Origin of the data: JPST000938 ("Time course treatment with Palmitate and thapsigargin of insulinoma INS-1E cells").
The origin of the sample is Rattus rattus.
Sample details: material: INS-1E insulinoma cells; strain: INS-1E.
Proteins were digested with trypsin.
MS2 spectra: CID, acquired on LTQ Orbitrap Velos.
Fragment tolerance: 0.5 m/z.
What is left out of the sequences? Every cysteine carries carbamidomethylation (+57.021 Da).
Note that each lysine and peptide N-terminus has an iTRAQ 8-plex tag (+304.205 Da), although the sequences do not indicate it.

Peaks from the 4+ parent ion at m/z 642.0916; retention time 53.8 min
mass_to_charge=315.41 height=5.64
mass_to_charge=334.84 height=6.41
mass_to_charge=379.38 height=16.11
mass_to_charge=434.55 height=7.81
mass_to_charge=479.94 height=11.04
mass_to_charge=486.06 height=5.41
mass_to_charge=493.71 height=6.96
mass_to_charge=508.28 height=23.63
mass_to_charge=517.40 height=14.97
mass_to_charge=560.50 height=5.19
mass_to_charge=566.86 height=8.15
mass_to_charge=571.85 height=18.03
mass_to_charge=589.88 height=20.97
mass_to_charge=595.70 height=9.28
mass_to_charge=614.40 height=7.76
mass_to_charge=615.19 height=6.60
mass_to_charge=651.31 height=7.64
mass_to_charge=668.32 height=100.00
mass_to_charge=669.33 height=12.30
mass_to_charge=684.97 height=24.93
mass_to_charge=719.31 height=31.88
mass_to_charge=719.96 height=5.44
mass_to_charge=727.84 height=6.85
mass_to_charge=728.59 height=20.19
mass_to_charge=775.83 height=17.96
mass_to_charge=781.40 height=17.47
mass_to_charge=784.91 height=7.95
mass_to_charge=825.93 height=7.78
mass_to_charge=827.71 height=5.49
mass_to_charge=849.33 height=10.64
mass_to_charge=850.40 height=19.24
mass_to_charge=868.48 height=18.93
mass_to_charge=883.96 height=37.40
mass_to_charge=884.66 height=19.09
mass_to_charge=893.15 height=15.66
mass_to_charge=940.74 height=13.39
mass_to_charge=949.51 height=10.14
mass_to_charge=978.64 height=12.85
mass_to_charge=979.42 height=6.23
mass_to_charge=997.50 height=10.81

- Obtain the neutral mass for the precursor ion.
  That works out to 2564.337 Da: (m/z − 1.00728) × 4.

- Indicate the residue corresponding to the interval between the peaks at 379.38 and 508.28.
  Here the gap is 128.90, a match for glutamate (E) with its residue mass of 129.04.

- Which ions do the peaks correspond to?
  y3 +GM[+15.9949]R at 379.38, y4 +E at 508.28, y5 +C at 668.32, y5++ at 334.84, y6 +L at 781.40, y7 +S at 868.48, y8 +E at 997.50, b4++ at 571.85, b6++ +IL at 684.97, b7++ +S at 728.59, b8++ +L at 784.91, b10++ +ES at 893.15, b11++ +L at 949.51, y5-NH3 at 651.31, b10-H2O++ at 883.96, b11-H2O++ at 940.74, y7-H2O or y14++ at 850.40, y5 isotope at 669.33

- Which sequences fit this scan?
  {"EKFEILSLESLCEGM[+15.9949]R": "99%"}

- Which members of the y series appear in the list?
  y3, y4, y5, y6, y7 and y8.

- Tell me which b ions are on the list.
  b4, b6, b7, b8, b10 and b11.

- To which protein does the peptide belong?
  Protein RRP5 homolog (Pdcd11, D3ZNI3, Rattus norvegicus), residues 70 to 85; number of other genes with the same peptide: 1.

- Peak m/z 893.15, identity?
  The ion b10++ accounts for m/z 893.15: the first 10 residues (EKFEILSLES), charge 2+.